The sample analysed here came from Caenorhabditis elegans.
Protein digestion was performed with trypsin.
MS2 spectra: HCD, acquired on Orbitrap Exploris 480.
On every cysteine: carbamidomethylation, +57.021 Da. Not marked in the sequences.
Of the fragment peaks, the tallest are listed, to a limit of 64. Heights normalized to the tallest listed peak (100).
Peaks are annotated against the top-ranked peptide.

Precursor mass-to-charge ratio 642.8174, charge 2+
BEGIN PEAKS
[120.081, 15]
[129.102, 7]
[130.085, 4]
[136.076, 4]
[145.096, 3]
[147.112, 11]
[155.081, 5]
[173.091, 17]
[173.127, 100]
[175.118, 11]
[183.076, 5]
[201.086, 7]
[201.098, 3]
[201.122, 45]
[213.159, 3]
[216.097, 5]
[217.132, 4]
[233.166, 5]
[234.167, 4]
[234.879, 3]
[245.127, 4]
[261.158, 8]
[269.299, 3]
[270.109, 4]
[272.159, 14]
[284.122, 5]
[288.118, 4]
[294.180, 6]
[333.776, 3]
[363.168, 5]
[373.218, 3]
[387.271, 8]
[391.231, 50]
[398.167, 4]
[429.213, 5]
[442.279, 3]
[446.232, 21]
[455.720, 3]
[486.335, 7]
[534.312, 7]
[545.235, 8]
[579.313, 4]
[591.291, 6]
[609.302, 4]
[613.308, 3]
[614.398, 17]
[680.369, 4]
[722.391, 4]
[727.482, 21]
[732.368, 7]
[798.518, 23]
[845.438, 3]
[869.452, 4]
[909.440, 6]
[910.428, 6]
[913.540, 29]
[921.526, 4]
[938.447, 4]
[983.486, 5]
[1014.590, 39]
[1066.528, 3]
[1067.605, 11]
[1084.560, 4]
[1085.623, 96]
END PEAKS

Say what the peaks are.
y3 = 391.231, a2 = 173.091, immonium F = 120.081, y1 = 147.112, b5-18 = 545.235, y1-18 = 129.102, b2 = 201.086, y2 = 294.180, y4-18 = 591.291, b2-18 = 183.076, internal-TNF = 363.168, internal-LW[Dioxidation]P = 429.213, b3-18 = 284.122, y7 = 983.486, y6 = 869.452, b4-18 = 398.167, y1-17 = 130.085, y5 = 722.391, y4 = 609.302, y8-18 = 1066.528

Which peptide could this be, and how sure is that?
EATNFLW[Dioxidation]PFK, probable